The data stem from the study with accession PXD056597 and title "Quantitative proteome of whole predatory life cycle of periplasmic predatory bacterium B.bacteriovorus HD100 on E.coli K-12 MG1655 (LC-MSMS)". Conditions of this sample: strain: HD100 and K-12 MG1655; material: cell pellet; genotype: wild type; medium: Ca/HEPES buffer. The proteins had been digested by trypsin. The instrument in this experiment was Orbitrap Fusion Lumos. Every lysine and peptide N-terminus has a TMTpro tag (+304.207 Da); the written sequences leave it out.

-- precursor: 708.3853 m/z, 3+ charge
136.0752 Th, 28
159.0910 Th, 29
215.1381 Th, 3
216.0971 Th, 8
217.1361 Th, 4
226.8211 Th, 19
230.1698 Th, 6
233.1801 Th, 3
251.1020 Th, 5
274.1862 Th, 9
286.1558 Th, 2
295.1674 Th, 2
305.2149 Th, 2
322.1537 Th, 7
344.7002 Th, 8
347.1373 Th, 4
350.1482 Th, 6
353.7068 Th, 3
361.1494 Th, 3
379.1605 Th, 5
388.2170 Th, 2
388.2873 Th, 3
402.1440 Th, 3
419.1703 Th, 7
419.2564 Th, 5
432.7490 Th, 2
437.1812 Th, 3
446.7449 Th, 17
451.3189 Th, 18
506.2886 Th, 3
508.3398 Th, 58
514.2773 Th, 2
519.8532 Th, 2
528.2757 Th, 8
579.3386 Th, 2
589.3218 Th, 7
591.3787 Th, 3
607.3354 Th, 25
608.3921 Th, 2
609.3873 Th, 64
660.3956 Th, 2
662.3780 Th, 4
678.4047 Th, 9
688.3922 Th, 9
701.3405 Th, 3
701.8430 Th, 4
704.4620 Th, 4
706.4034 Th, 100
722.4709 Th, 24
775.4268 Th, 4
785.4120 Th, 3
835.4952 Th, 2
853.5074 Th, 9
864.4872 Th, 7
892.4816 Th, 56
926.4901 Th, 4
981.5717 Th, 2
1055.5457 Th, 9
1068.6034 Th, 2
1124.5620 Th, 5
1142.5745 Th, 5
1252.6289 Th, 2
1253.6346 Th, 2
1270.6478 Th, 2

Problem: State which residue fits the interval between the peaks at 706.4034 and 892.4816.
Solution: The observed gap, 186.0782, agrees with the residue mass of tryptophan (W), 186.0793.

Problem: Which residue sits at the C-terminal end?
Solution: That is lysine (K).

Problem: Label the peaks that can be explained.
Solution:
y1+	451.3189
y2+	508.3398
y3+	609.3873
y4+	722.4709
y5+	853.5074
y6+	981.5717
y7+	1068.6034
b1+	419.2564
b2+	506.2886
b3+	607.3354
b4+	706.4034
b5+	892.4816
b6+	1055.5457
b7+	1142.5745
y3-H2O+	591.3787
y4-H2O+	704.4620
y5-H2O+	835.4952
b3-H2O+	589.3218
b4-H2O+	688.3922
b7-H2O+	1124.5620
b8-H2O+	1252.6289
a3+	579.3386
a4+	678.4047
a5+	864.4872
int LT	215.1381
int SQ	216.0971
int YS	251.1020
int VW	286.1558
int WY-CO	322.1537
int SQM	347.1373
int WY	350.1482
int YSQ-H2O	361.1494
int YSQ	379.1605
int WYS-H2O	419.1703
int WYS	437.1812
Imm-Y	136.0752
Imm-W	159.0910
tag ion	305.2149
b8-H2O+ isotope	1253.6346

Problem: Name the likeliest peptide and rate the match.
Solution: NSTVWYSQMLTGK, almost certain

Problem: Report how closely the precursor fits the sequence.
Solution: Expected m/z 708.3865; deviation -1.8 ppm.